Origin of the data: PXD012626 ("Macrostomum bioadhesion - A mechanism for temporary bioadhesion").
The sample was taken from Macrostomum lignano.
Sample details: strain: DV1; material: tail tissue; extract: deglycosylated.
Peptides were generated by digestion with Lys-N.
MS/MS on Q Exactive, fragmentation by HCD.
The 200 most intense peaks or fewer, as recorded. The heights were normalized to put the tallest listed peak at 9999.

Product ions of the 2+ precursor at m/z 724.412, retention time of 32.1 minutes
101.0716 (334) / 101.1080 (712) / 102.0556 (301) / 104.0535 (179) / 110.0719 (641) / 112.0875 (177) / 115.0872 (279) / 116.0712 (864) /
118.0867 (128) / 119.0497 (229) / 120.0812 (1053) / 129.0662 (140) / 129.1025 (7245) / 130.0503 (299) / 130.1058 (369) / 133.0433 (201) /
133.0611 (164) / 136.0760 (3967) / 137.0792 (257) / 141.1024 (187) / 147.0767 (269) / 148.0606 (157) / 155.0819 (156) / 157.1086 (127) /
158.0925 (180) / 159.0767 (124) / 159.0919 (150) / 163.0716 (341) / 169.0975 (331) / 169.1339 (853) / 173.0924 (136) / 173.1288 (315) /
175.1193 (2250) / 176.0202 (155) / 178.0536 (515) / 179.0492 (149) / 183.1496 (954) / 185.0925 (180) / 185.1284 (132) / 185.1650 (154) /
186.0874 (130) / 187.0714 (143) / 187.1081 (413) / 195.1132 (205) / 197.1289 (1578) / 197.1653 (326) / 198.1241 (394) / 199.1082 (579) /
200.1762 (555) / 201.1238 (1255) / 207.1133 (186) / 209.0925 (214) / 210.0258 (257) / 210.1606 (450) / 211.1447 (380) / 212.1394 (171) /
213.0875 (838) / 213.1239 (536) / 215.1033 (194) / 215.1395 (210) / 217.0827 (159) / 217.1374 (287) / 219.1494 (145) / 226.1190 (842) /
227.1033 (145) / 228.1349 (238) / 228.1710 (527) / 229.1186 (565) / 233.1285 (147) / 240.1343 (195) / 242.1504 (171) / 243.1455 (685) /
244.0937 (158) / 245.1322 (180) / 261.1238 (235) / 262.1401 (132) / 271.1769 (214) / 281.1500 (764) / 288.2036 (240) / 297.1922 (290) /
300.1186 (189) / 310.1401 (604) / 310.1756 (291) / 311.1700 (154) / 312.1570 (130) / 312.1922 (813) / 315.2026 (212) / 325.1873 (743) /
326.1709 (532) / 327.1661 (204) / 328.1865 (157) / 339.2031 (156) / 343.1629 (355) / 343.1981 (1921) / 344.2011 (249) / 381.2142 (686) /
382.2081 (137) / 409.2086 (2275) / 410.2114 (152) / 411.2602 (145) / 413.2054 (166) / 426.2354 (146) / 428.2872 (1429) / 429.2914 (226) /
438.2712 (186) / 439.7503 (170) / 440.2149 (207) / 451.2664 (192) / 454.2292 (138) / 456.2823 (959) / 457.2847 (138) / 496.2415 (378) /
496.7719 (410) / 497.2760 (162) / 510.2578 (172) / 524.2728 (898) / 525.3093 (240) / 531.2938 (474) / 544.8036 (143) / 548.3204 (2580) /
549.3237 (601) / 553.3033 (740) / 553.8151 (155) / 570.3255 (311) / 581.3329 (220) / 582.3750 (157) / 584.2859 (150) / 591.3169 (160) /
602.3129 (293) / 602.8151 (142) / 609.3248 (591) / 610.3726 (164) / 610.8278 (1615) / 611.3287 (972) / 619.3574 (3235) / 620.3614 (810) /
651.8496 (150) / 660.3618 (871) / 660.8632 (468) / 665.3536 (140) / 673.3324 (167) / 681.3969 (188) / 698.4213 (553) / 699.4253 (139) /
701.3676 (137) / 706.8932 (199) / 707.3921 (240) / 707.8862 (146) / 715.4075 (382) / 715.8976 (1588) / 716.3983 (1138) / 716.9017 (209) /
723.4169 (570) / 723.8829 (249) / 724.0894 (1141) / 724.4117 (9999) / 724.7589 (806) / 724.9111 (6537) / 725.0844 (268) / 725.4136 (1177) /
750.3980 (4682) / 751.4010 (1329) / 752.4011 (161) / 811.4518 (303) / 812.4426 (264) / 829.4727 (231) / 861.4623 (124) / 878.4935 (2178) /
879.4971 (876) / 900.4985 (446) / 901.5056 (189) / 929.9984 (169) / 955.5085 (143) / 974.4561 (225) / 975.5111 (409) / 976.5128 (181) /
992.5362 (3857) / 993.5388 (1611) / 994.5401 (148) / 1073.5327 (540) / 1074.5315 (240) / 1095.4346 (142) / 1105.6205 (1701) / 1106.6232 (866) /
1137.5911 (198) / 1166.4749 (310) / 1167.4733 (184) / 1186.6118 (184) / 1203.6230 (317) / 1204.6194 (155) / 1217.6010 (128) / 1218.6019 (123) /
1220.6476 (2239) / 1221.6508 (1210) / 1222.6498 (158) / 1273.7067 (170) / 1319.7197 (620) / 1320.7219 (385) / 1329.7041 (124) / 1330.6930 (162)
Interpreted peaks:
y1	175.1193
y2	288.2036
y3	451.2664
y4	548.3204
y5	619.3574
y6	750.3980
y7	878.4935
y7 2+	439.7503
y8	992.5362
y8 2+	496.7719
y9	1105.6205
y10	1220.6476
y10 2+	610.8278
y11	1319.7197
y11 2+	660.3618
b2	228.1710
b3	343.1981
b4	456.2823
b5	570.3255
b6	698.4213
b8	900.4985
b11	1273.7067
y1-H2O	157.1086
y1-NH3	158.0925
y2-NH3	271.1769
y4-NH3	531.2938
y7-NH3	861.4623
y8-NH3	975.5111
y9-NH3 2+	544.8036
y10-NH3	1203.6230
y10-NH3 2+	602.3129
y11-NH3 2+	651.8496
b2-H2O	210.1606
b2-NH3	211.1447
b3-H2O	325.1873
b3-NH3	326.1709
b4-H2O	438.2712
b6-NH3	681.3969
b7-H2O	811.4518
b7-NH3	812.4426
a1	101.1080
a2	200.1762
a3	315.2026
a4	428.2872
precursor-H2O 2+	715.4075
precursor-NH3 2+	715.8976
precursor 2+	724.4117
int(AP-CO)	141.1024
int(AP)	169.0975
int(VD-CO)	187.1081
int(DI-CO)	201.1238
int(VD)	215.1033
int(IN)	228.1349
int(DI)	229.1186
int(PY-CO)	233.1285
int(NK)	243.1455
int(PY)	261.1238
int(VDI)	328.1865
int(DIN)	343.1629
immonium M	104.0535
immonium R-NH3	112.0875
immonium Y	136.0760
immonium Y iso1	137.0792
b3 iso1	344.2011
a4 iso1	429.2914
b4 iso1	457.2847
y8 2+ iso1	497.2760
y4 iso1	549.3237
y10-NH3 2+ iso1	602.8151
y10 2+ iso1	611.3287
y5 iso1	620.3614
y11 2+ iso1	660.8632
b6 iso1	699.4253
precursor-NH3 2+ iso1	716.3983
precursor-NH3 2+ iso2	716.9017
precursor 2+ iso1	724.9111
precursor 2+ iso2	725.4136
y6 iso1	751.4010
y6 iso2	752.4011
y7 iso1	879.4971
b8 iso1	901.5056
y8-NH3 iso1	976.5128
y8 iso1	993.5388
y8 iso2	994.5401
y9 iso1	1106.6232
y10-NH3 iso1	1204.6194
y10 iso1	1221.6508
y10 iso2	1222.6498
y11 iso1	1320.7219
Peptide candidates:
1) KVDINKMAPYIR (prob. 99%)
PTMs: none
Formula: C65H110N18O17S
Calculated monoisotopic mass: 1446.8017 Da
Explained intensity: 65%
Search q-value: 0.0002
Measured neutral mass: 1446.809 Da
Order not shown by the fragments: none